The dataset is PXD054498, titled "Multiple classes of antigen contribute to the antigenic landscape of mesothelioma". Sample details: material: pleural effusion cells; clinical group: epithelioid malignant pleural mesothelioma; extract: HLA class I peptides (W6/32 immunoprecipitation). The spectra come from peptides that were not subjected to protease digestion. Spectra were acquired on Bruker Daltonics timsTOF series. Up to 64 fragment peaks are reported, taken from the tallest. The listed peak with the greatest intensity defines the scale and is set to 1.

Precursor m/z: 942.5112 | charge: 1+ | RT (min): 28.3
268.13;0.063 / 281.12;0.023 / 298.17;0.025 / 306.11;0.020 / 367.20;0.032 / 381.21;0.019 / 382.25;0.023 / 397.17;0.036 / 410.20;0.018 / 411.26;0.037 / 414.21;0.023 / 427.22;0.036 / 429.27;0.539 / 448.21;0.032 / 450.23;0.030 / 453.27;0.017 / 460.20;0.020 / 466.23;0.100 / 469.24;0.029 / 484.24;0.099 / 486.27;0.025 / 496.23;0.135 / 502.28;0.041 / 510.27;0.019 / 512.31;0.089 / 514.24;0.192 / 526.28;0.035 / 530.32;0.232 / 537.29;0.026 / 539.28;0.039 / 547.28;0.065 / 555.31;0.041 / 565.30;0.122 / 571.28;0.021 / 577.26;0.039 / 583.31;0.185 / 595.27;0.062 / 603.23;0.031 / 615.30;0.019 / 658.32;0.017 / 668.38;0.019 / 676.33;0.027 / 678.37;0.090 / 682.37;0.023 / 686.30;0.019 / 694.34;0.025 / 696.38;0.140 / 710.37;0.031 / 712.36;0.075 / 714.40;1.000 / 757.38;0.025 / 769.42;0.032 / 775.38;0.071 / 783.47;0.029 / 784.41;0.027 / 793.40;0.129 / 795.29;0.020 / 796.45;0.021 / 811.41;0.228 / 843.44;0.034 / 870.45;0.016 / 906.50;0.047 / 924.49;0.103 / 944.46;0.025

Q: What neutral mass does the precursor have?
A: Neutral mass = 1 × (m/z − 1.00728) = 941.504 Da.

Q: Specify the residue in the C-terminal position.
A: Leucine or isoleucine, symbol L/I.

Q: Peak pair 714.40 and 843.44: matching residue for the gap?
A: A residue mass of 129.04, that of glutamate (E), matches the observed gap of 129.04.

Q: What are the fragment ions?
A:
  429.27 y4
  530.32 y5
  714.40 y7
  843.44 y8
  514.24 b5
  712.36 b7
  811.41 b8
  411.26 y4-H2O
  512.31 y5-H2O
  696.38 y7-H2O
  496.23 b5-H2O
  694.34 b7-H2O
  793.40 b8-H2O
  298.17 a3
  924.49 prec-H2O
  484.24 internal-PSTPT
  583.31 internal-PSTPTV

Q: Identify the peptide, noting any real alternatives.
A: VEPSTPTVL
Confidence in the match: 0.99

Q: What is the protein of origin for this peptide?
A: Nuclear receptor corepressor 2 (NCOR2, Q9Y618), residues 1887 to 1895.

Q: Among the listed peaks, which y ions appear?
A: y4, y5, y7 and y8.

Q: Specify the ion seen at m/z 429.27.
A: The peak at m/z 429.27 belongs to y4, i.e. the last 4 residues (PTVL), charge 1+.

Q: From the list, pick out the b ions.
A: b5, b7 and b8.